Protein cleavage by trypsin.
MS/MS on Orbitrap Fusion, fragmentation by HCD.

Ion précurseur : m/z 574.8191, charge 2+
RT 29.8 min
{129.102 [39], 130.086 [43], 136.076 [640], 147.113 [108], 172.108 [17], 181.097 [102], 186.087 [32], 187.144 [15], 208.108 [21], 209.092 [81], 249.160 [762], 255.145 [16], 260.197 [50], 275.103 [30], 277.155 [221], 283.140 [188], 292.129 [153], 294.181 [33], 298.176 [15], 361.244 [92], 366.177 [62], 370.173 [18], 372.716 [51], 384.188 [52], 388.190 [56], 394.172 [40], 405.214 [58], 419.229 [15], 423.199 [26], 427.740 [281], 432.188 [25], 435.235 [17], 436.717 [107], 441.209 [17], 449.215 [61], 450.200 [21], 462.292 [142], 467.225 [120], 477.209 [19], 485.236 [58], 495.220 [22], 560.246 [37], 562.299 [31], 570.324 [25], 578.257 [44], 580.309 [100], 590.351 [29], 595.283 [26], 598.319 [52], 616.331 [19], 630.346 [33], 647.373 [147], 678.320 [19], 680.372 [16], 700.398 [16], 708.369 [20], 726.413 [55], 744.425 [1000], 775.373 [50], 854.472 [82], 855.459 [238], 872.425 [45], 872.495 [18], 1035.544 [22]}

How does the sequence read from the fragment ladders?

With m/z 574.8191 and charge 2+, the precursor has a neutral mass of 1147.624 Da.

The y-ion series, read from the C-terminus, with a start of 19.018 (water plus a proton):
y1 147.113: +128.095 = K
y2 260.197: +113.084 = L/I
y3 361.244: +101.047 = T
y4 462.292: +101.048 = T
y5 590.351: +128.059 = Q
y6 647.373: +57.022 = G
y7 744.425: +97.052 = P
y9 1035.544: +291.119 = a gap that could be Q + Y
The last y ion falls 113.09 short of MH+, which corresponds to L/I

With a proton (1.007) as the starting point, the b ladder from the N-terminus reads:
b2 277.155: +276.148 = a gap that could be L/I + Y
b3 405.214: +128.059 = Q

Given the precursor mass, the b ion at 277.155 and the y ion at 1035.544 break bonds that are 163.06 apart: Y

The matched sequence, LYQPGQTTIK, has a theoretical mass of 1147.624 Da. The masses do not tell L from I, so that choice is not read from the ladders.

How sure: 99%
Annotation:
  147.113 y1
  260.197 y2
  361.244 y3
  462.292 y4
  590.351 y5
  647.373 y6
  744.425 y7
  372.716 y7²⁺
  1035.544 y9
  277.155 b2
  405.214 b3
  129.102 y1-H2O
  130.086 y1-NH3
  630.346 y6-NH3
  726.413 y7-H2O
  854.472 y8-H2O
  855.459 y8-NH3
  427.740 y8-H2O²⁺
  388.190 b3-NH3
  485.236 b4-NH3
  249.160 a2
  186.087 internal GQ
  283.140 internal QPG
  292.129 internal YQ
  384.188 internal PGQT
  598.319 internal PGQTTI
  136.076 imm. Y